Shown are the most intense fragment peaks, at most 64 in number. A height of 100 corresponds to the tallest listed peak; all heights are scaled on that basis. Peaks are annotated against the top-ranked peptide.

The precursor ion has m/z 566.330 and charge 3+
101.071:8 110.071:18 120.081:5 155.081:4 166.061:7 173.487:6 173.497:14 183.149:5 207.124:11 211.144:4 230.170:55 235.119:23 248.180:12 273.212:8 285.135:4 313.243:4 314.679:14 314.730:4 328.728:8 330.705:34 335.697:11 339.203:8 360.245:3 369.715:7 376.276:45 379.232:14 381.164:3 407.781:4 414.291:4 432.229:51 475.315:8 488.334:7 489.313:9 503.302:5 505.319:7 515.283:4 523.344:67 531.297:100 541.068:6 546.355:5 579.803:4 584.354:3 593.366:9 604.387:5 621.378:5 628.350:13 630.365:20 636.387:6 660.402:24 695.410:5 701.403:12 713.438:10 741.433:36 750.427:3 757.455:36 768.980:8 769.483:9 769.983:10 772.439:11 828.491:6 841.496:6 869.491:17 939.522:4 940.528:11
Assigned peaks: 101.071 is imm(Q); 110.071 is imm(H); 120.081 is imm(F); 183.149 is int. PI-CO; 207.124 is int. PH-CO; 211.144 is int. PI; 230.170 is intact tag; 235.119 is int. PH; 285.135 is int. HF; 330.705 is y3 2+; 339.203 is int. PIQ; 376.276 is y1; 379.232 is y4 2+; 432.229 is b2; 503.302 is a3; 523.344 is y2; 531.297 is b3; 628.350 is b4; 660.402 is y3; 713.438 is a5; 741.433 is b5; 757.455 is y4; 828.491 is y5; 841.496 is a6; 869.491 is b6; 939.522 is y6-NH3; 940.528 is b7
Top candidate: [TMT6plex]-SDVPIQAPHFK[TMT6plex]
Conf.: 99%
Modified residues: a TMT 6/10/11-plex tag on the N-terminus and a TMT 6/10/11-plex tag on K11 | Chemical formula: C73[13C]8H127N17[15N]2O20 | Monoisotopic mass: 1695.9714 Da | Explained intensity: 70% | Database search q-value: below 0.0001 | Observed mass: 1695.968 Da

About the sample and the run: Sample organism: Sus scrofa domesticus. Sample conditions: strain: Large White; material: myocardial tissue. The peptides result from digestion with trypsin. The fragmentation method was HCD, and the measurements were made on Orbitrap Fusion.